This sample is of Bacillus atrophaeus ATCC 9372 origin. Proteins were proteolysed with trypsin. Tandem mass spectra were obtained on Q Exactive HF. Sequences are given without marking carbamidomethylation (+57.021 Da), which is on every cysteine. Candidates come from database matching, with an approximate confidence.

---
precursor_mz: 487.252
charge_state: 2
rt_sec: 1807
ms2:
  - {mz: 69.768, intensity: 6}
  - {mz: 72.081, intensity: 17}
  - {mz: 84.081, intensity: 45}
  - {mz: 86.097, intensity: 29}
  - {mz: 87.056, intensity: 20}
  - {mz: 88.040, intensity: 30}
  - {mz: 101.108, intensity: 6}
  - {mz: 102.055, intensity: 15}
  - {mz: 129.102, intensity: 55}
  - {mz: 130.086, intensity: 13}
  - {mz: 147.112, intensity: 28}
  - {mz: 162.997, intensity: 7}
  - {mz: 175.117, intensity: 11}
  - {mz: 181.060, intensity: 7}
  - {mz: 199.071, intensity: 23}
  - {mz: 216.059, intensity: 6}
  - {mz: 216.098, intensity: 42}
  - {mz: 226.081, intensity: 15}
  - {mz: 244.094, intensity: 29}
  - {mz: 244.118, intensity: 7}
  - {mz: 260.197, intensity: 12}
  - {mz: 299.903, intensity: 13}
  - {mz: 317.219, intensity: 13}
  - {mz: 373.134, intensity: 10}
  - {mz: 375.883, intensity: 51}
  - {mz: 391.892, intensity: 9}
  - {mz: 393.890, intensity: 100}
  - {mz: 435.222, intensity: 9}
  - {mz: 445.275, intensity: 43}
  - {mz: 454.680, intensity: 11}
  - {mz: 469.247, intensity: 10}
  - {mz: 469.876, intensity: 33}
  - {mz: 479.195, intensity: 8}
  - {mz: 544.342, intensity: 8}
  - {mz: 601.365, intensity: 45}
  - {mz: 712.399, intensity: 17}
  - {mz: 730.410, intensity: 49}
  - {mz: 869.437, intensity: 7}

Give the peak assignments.
147.112,y1 +K
260.197,y2 +I
317.219,y3 +G
445.275,y5 +GA
544.342,y6 +V
601.365,y7 +G
730.410,y8 +E
244.094,b2 +NE
373.134,b3 +E
129.102,y1-H2O
130.086,y1-NH3
712.399,y8-H2O
226.081,b2-H2O
87.056,a1
216.098,a2
72.081,imm(V)
84.081,imm(K-NH3)
86.097,imm(L/I)
101.108,imm(K)
102.055,imm(E)

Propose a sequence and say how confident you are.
{"NEEGVGAGIK": "99%"}

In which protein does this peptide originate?
Glyoxal/methylglyoxal reductase (BATR1942_14645, A0ABM5M157), residues 56 to 65.

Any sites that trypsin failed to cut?
Zero.